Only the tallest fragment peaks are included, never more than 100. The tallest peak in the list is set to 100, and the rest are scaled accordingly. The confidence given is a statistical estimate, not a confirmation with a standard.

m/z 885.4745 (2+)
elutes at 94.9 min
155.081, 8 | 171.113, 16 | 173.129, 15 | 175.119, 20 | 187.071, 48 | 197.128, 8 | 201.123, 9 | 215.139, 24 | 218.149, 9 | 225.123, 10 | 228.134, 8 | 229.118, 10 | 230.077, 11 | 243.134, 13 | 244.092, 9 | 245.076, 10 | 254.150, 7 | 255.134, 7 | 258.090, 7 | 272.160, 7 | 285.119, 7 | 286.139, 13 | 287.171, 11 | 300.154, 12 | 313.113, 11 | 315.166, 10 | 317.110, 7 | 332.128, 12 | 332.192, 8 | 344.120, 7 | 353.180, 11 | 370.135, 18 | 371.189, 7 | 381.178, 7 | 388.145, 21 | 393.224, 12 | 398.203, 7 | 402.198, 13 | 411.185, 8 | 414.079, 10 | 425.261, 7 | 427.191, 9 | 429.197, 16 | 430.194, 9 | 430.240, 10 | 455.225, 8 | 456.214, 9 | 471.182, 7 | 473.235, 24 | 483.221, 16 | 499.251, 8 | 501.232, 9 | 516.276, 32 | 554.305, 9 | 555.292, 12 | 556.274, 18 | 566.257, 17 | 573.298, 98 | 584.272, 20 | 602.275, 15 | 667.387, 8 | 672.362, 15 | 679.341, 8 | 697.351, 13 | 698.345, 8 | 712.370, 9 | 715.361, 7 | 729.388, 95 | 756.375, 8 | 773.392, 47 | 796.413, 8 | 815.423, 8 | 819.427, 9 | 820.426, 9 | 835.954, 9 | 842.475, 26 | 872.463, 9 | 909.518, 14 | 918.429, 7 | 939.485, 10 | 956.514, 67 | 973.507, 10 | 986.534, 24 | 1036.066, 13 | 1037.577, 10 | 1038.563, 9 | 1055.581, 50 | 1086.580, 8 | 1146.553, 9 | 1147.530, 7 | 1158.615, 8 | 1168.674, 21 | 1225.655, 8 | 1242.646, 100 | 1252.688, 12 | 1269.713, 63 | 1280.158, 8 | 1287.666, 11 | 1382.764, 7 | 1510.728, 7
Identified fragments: 218.149 y2 +AK | 332.192 y3 +N | 516.276 y5 +PS | 573.298 y6 +G | 672.362 y7 +V | 729.388 y8 +G | 842.475 y9 +I | 956.514 y10 +N | 1055.581 y11 +V | 1168.674 y12 +L | 1269.713 y13 +T | 187.071 b2 +AD | 244.092 b3 +G | 388.145 b5 +SG | 501.232 b6 +I | 602.275 b7 +T | 715.361 b8 +L | 201.123 y2-NH3 | 315.166 y3-NH3 | 402.198 y4-NH3 | 499.251 y5-NH3 | 555.292 y6-H2O | 556.274 y6-NH3 | 939.485 y10-NH3 | 1037.577 y11-H2O | 1038.563 y11-NH3 | 1252.688 y13-NH3 | 313.113 b4-H2O | 370.135 b5-H2O | 483.221 b6-H2O | 584.272 b7-H2O | 697.351 b8-H2O | 796.413 b9-H2O | 473.235 a6 | 155.081 int(GP) | 171.113 int(GI) | 197.128 int(IT-H2O) | 215.139 int(IT) | 228.134 int(NI) | 254.150 int(VGP) | 272.160 int(GIT) | 317.110 int(DGSG)
Assignment: ADGSGITLVNIGVGPSNAK [99%]
Theoretical neutral mass: 1768.9319 Da; Matched intensity: 56%; Cleavages seen: 14 of 18; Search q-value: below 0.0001; Organism: Ruegeria pomeroyi; Stretches of unproven order: A1-D2, S4-G5, P15-S16, A18-K19

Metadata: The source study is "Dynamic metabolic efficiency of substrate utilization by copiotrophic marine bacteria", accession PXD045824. Organisms in this study: Alteromonas macleodii and Ruegeria pomeroyi DSS-3. The enzyme used for digestion was trypsin. Tandem mass spectra were obtained on Orbitrap Fusion.